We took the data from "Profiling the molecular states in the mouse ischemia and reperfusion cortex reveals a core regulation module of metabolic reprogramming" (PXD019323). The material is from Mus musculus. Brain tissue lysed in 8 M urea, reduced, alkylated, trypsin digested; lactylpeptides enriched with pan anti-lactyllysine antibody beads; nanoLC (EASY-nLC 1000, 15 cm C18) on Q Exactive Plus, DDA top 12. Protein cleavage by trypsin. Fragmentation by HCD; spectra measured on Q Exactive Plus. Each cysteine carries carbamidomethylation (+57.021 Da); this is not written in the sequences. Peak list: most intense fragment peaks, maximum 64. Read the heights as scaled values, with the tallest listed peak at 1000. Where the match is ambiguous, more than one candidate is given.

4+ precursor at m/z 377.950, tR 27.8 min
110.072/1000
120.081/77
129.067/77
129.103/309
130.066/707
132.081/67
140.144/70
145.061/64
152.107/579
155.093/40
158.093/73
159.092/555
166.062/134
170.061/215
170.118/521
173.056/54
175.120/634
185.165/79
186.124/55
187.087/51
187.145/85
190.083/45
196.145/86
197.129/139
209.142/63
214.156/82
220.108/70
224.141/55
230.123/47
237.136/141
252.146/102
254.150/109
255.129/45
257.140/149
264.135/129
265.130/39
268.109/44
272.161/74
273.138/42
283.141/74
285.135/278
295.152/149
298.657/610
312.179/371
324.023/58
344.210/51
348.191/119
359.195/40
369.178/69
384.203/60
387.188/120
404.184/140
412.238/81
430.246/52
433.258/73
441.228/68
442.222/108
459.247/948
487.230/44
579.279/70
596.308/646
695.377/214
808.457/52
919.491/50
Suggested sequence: DGK[+86.0368]WQIVHFHR
Certainty: 90%
Other contenders: nothing close
Explained intensity: 59%
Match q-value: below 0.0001
Order taken from the database: D1-G2, W4-Q5
Peak identities:
- 175.120: y(1)
- 312.179: y(2)
- 459.247: y(3)
- 596.308: y(4)
- 298.657: y(4) 2+
- 695.377: y(5)
- 348.191: y(5) 2+
- 808.457: y(6)
- 173.056: b(2)
- 387.188: b(3)
- 158.093: y(1)-NH3
- 295.152: y(2)-NH3
- 442.222: y(3)-NH3
- 579.279: y(4)-NH3
- 919.491: y(7)-NH3
- 369.178: b(3)-H2O
- 145.061: a(2)
- 359.195: a(3)
- 209.142: int. VH-CO
- 237.136: int. VH
- 257.140: int. HF-CO
- 272.161: int. GK[+86.0368]
- 285.135: int. HF
- 384.203: int. VHF
- 110.072: imm(H)
- 120.081: imm(F)
- 159.092: imm(W)